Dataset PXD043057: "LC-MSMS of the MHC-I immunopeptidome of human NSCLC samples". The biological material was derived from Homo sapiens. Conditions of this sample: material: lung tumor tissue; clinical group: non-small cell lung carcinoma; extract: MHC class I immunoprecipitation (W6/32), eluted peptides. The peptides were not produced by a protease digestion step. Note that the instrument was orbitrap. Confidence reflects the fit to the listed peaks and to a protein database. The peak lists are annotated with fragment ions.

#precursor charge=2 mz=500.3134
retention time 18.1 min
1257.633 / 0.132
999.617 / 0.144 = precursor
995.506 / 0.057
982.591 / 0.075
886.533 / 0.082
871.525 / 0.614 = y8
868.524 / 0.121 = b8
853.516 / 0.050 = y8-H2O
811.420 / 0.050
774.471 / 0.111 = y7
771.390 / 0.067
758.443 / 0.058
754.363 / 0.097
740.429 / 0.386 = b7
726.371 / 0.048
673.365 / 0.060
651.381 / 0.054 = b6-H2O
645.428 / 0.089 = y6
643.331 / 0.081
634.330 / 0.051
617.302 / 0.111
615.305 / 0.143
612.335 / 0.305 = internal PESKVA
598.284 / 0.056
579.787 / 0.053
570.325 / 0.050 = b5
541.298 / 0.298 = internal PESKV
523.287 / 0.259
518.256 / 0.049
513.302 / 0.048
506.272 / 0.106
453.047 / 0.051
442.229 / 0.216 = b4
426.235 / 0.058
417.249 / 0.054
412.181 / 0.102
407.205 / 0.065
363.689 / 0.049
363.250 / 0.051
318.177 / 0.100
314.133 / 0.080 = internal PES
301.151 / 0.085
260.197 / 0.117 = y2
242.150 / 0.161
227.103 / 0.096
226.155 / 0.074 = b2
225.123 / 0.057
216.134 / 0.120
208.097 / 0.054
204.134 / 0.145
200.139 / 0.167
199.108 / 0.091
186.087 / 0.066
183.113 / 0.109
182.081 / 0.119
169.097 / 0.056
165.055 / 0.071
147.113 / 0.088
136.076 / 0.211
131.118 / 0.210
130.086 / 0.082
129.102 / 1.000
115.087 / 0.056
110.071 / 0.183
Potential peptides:
- KPESKVAKL - confident, 99%
Monoisotopic mass: 998.6124 Da
Precursor mass error: -0.2 ppm
Share of listed intensity explained: 33%
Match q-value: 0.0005
Species: Homo sapiens